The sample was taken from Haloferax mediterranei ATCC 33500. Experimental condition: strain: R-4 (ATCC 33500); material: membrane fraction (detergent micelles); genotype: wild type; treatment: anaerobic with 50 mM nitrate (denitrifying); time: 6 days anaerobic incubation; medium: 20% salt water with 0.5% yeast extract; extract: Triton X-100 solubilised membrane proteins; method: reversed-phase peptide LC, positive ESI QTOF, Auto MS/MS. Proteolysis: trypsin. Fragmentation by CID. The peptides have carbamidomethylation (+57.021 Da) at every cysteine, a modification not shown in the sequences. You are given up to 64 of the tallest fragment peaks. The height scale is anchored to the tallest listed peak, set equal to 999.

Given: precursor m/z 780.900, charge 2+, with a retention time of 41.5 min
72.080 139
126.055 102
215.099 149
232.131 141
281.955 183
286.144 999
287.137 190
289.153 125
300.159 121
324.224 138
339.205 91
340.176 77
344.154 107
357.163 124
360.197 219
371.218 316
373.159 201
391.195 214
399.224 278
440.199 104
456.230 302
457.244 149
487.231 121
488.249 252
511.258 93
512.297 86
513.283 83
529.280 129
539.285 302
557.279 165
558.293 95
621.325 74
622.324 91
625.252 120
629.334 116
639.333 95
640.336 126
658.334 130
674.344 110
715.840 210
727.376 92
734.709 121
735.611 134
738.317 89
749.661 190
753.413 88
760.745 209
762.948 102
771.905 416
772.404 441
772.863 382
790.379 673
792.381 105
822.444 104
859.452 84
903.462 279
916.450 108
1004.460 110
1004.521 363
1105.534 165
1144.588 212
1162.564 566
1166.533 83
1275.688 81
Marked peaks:
360.197: y3 +ANR
488.249: y4 +Q
790.379: y7 +SNT
903.462: y8 +L
1004.521: y9 +T
1162.564: y11 +GT
1275.688: y12 +I
215.099: b2 +VD
286.144: b3 +A
399.224: b4 +I
658.334: b7 +GTT
1144.588: y11-H2O
629.334: y12-H2O++
539.285: b6-H2O
640.336: b7-H2O
753.413: b8-H2O
771.905: p-H2O++
772.404: p-NH3++
344.154: internal NTQ
72.080: Imm-V
Suggested sequence: VDAIGTTLSNTQANR (confidence 99%)
Modifications: none; Formula: C63H109N21O25; Theoretical neutral mass: 1559.7903 Da; Share of listed intensity explained: 49%; Bond coverage: 8 of 14; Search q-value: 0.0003; Order not shown by the fragments: V1-D2, G5-T6, S9-T11, A13-R15